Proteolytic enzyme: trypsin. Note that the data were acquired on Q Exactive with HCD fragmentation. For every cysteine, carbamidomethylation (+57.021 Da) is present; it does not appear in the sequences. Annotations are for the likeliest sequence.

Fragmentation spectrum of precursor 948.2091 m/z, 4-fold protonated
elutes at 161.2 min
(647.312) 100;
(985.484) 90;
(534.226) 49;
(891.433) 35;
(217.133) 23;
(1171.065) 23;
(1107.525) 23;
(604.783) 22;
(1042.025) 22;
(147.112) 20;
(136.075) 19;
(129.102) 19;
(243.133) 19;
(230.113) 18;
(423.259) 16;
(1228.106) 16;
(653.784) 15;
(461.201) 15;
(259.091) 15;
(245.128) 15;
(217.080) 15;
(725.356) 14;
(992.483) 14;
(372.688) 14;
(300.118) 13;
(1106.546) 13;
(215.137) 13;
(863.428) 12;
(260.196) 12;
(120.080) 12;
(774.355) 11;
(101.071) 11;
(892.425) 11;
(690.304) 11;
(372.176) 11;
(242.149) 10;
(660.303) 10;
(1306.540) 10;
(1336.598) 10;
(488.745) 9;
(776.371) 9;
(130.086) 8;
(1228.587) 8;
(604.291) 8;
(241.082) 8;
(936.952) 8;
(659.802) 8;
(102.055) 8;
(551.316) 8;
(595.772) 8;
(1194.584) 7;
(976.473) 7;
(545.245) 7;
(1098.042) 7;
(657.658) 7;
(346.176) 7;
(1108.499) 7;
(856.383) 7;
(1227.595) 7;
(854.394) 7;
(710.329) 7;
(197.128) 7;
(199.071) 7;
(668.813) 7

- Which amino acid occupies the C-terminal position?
  K (lysine).

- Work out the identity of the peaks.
  m/z 147.112: y_1
m/z 260.196: y_2
m/z 423.259: y_3
m/z 551.316: y_4
m/z 1194.584: y_10
m/z 863.428: y_14++
m/z 936.952: y_15++
m/z 985.484: y_16++
m/z 1042.025: y_17++
m/z 1106.546: y_18++
m/z 1171.065: y_19++
m/z 1227.595: y_20++
m/z 534.226: b_4
m/z 647.312: b_5
m/z 372.688: b_6++
m/z 891.433: b_7
m/z 992.483: b_8
m/z 1107.525: b_9
m/z 604.783: b_10++
m/z 1336.598: b_11
m/z 668.813: b_11++
m/z 725.356: b_12++
m/z 854.394: b_14++
m/z 129.102: y_1-H2O
m/z 130.086: y_1-NH3
m/z 976.473: y_16-H2O++
m/z 1098.042: y_18-NH3++
m/z 545.245: b_9-H2O++
m/z 595.772: b_10-H2O++
m/z 659.802: b_11-H2O++
m/z 660.303: b_11-NH3++
m/z 199.071: internal TD-H2O
m/z 215.137: internal LE-CO
m/z 217.080: internal TD
m/z 217.133: internal PF-CO
m/z 230.113: internal TQ
m/z 241.082: internal EE-H2O
m/z 242.149: internal QL
m/z 243.133: internal LE
m/z 245.128: internal PF
m/z 259.091: internal EE
m/z 346.176: internal PFT
m/z 372.176: internal LEE
m/z 461.201: internal PFTD
m/z 690.304: internal PFTDTQ
m/z 776.371: internal PFYRPD
m/z 101.071: immonium Q
m/z 102.055: immonium E
m/z 120.080: immonium F
m/z 136.075: immonium Y
m/z 1228.106: y_20++ 13C

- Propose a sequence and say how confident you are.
  DRFDLPFTDTQLEELPFYRPDENSAEIQYLK (very strong, 99%)

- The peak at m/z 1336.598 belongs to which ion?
  Ion: b_11. m/z: 1336.598. Corresponds to the first 11 residues (DRFDLPFTDTQ), charge 1+.

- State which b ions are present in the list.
  b4, b5, b6, b7, b8, b9, b10, b11, b12 and b14.

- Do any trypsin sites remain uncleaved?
  After R2; 1 in total.

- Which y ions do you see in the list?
  y1, y2, y3, y4, y10, y14, y15, y16, y17, y18, y19 and y20.